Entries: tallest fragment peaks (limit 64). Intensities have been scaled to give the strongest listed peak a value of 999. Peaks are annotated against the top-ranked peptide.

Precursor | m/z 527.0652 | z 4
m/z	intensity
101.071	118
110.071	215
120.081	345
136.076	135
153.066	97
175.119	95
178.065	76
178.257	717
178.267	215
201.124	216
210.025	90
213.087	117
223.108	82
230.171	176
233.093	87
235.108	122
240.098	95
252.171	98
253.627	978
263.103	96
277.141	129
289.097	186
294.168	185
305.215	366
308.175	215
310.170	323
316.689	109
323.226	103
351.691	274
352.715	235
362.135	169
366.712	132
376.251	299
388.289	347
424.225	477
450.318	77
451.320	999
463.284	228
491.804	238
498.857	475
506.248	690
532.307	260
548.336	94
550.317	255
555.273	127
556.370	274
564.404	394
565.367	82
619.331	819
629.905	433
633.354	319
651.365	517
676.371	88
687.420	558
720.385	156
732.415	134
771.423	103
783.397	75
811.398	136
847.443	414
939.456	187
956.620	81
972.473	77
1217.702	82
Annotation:
451.32	y1 +K(+304.21)
564.40	y2 +L
498.86	y3++ +K(+304.21)
556.37	y4++ +D
629.91	y5++ +F
687.42	y6++ +D
294.17	b2 +HR
506.25	b4 +PD
253.63	b4++
619.33	b5 +L
310.17	b5++
732.42	b6 +I
366.71	b6++
847.44	b7 +D
424.23	b7++
555.27	b9++ +FD
771.42	b10++ +K(+304.21)
277.14	b2-NH3
213.09	PD internal
235.11	DF-CO internal
263.10	DF internal
548.34	DK(+304.21) internal
110.07	imm H
120.08	imm F
305.22	tag ion
Suggested sequence: HRPDLIDFDK(+304.21)LK(+304.21)
Confidence: 0.99
Modified residues: a TMTpro tag on K10 and a TMTpro tag on K12; Chemical formula: C84[13C]14H159N21[15N]4O25; Explained intensity: 56%; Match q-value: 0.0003; Measured neutral mass: 2104.232 Da; Order taken from the database: H1-R2, P3-D4

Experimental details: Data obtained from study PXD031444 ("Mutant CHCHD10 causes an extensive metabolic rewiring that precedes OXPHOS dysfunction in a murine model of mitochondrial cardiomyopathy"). Sample species: Mus musculus. The peptides result from digestion with trypsin. Acquisition: HCD on Orbitrap Fusion Lumos.